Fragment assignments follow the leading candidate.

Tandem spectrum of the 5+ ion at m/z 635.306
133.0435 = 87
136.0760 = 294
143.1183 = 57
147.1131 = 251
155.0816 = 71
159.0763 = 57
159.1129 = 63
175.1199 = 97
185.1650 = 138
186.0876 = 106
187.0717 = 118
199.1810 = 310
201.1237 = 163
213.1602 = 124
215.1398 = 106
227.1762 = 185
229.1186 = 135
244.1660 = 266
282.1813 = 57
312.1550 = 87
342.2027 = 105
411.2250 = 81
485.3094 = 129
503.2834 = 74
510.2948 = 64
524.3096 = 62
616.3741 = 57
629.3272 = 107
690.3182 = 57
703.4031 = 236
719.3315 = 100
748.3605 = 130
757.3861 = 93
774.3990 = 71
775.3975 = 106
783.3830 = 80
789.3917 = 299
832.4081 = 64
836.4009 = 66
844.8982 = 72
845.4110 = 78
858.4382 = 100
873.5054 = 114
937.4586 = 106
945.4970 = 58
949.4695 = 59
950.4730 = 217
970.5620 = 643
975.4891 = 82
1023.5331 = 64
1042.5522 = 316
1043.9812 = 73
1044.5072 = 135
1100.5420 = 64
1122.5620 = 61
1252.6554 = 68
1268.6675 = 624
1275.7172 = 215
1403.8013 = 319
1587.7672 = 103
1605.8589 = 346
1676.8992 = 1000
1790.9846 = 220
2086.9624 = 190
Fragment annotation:
133.0435  imm. C(cam)
147.1131  y1
185.1650  a2
213.1602  b2
342.2027  b3
524.3096  b5-H2O
748.3605  y21^3
757.3861  y7
836.4009  y15-NH3^2
844.8982  y15^2
858.4382  y8
1043.9812  y19^2
1587.7672  y14
2086.9624  y19
Best candidate: IVELSVEC[Carbamidomethyl]GVSSSHTAFIC[Carbamidomethyl]THTHSGETVK
Match confidence: highly likely, 90%
Backbone bonds with an ion: 9 of 28 | Protein: Zgc:92481 (vwa5a, Q66HV5) | Position in protein: 571-599 | Protein's organism: Danio rerio | Stretches of unproven order: I1-V2, L4-C8, G9-V10, S11-H14, A16-H21, H23-V28

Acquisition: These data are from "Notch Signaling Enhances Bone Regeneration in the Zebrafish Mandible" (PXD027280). The specimen is from Danio rerio. Sample details: material: regenerating mandible tissue. Proteins were proteolysed with trypsin. The mass spectrometer used for acquisition was Q Exactive HF. The peak lists were processed by MaxQuant, which moves fragments of known charge to their 1+ m/z.